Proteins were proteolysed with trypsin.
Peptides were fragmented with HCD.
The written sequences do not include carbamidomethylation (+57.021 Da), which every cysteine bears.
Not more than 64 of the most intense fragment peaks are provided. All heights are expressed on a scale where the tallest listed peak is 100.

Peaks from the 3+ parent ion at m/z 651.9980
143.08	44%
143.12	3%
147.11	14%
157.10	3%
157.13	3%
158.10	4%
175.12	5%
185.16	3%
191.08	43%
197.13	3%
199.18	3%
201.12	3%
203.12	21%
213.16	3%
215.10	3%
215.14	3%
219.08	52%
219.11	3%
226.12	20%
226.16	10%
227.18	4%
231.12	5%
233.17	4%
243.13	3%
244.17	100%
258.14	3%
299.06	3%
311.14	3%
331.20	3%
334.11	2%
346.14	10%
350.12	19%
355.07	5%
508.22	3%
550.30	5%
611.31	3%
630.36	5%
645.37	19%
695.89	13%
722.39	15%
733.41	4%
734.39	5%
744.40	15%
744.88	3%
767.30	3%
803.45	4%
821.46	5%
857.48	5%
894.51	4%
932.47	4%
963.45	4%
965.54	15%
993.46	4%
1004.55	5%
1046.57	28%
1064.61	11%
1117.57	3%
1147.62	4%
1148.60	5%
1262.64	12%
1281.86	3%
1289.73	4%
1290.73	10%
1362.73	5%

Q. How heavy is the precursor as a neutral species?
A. Result 1952.972 Da; calc: (m/z − 1.00728) × 3.

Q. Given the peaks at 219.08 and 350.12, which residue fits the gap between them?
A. The gap is 131.04, which matches methionine (M), residue mass 131.04.

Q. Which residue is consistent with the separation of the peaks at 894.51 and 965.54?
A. The gap equals 71.03 and corresponds to alanine (A), which has a residue mass of 71.04.

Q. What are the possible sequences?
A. SMMVDTPQVATHLLADPK [99%]

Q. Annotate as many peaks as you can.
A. 147.11 is y1 | 244.17 is y2 | 894.51 is y8 | 965.54 is y9 | 1064.61 is y10 | 1289.73 is y12 | 645.37 is y12++ | 695.89 is y13++ | 219.08 is b2 | 350.12 is b3 | 226.16 is y2-H2O | 744.40 is y14-H2O++ | 744.88 is y14-NH3++ | 191.08 is a2 | 199.18 is int LL-CO | 203.12 is int MV-CO | 215.10 is int VD | 226.12 is int PQ | 227.18 is int LL | 231.12 is int MV | 346.14 is int MVD

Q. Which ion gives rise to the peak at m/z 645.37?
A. m/z 645.37 is due to y12++, that is, the last 12 residues (PQVATHLLADPK), charge 2+.

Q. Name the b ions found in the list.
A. b2 and b3.

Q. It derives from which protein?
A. Capsular polysaccharide synthesis enzyme Cap8M (capM, Q6MMD7, Bdellovibrio bacteriovorus), residues 58 to 75.